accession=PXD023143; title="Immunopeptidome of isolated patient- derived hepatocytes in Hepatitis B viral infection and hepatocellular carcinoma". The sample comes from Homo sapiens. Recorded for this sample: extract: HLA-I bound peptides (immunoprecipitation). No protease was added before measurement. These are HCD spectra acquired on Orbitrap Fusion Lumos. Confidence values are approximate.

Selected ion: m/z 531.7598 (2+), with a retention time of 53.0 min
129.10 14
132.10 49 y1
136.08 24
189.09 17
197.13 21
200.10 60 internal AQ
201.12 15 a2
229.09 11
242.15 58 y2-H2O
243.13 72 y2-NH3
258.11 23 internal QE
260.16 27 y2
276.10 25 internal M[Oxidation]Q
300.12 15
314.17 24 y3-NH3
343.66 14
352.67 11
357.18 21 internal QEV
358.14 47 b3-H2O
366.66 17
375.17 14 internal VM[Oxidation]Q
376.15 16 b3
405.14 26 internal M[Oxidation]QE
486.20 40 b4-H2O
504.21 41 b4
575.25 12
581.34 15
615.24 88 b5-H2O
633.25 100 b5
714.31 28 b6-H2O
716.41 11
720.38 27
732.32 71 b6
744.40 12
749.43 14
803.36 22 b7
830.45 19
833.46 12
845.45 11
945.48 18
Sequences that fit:
#1 EVM[Oxidation]QEVAQL, probability 99%
Modified residues: oxidation on M3
Chemical formula: C44H75N11O17S
Cleavages seen: 6 of 8
Protein match: Serine--tRNA ligase, cytoplasmic (SARS1, P49591)
Measured neutral mass: 1061.505 Da
Order not fixed by the main ion series: E1-M3